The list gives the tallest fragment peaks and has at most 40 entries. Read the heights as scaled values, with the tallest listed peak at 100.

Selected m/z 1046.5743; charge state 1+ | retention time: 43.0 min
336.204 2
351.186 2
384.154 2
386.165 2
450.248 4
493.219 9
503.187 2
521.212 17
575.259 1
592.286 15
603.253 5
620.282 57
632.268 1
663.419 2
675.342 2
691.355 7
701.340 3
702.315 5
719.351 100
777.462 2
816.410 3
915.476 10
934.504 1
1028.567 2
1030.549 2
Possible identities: {"PGDNHVVPVL": "99%"}
PTMs: none
Molecular formula: C47H75N13O14
Calculated monoisotopic mass: 1045.5556 Da
Share of listed intensity explained: 95%
Bonds covered: 7 of 9
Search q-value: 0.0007
Protein match: Major vault protein (MVP, Q14764)
Position in protein: 883-892
Organism: Homo sapiens
Measured neutral mass: 1045.567 Da
Residues the ladder does not order: P1-D3
Interpreted peaks: int(HVV) 336.204; b4 384.154; int(NHVV) 450.248; a5 493.219; b5 521.212; a6 592.286; b6-NH3 603.253; b6 620.282; y6 663.419; a7 691.355; b7-H2O 701.340; b7-NH3 702.315; b7 719.351; y7 777.462; b8 816.410; b9 915.476; precursor-H2O 1028.567

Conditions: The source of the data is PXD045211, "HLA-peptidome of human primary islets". Organism of origin: Homo sapiens. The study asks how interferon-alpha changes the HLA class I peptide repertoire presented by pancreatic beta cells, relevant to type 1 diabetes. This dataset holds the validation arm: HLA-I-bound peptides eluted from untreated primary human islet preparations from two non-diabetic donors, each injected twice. The sample: material: pancreatic islets; clinical group: non-diabetic donor; treatment: none (untreated); extract: HLA class I-bound peptides (W6/32 immunoprecipitation). Protease: none. Instrument of acquisition: timsTOF SCP.